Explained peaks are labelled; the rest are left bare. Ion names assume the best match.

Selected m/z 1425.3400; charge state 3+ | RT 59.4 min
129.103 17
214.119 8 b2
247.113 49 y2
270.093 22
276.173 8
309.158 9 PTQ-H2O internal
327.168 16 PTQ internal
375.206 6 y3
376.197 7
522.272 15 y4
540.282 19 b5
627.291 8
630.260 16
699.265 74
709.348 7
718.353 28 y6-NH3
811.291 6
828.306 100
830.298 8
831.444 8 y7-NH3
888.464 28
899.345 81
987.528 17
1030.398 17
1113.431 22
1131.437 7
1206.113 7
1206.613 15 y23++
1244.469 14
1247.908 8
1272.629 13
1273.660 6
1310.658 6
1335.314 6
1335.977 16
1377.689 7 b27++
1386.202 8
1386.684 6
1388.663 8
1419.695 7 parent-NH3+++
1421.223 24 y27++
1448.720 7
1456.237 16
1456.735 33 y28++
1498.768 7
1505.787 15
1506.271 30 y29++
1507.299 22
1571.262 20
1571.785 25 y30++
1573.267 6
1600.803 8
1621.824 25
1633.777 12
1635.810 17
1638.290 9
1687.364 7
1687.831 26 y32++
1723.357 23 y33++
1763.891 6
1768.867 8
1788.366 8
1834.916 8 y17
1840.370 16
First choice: VNPTQC(cam)EAMTMVAAQVMGNHVAVTVGGSN(deam)GHFELNVFKPM (40%); else VNPTQC(cam)EAMTMVAAQ(deam)VMGNHVAVTVGGSNGHFELNVFKPM (25%); else VNPTQC(cam)EAMTMVAAQVMGN(deam)HVAVTVGGSNGHFELNVFKPM (15%); else VNPTQC(cam)EAMTMVAAQVMGNHVAVTVGGSNGHFELN(deam)VFKPM (5%)
The peaks do not settle the modification site.
Neutral mass: 4272.998 Da

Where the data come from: Taxonomy: Homo sapiens. Acquired with HCD fragmentation.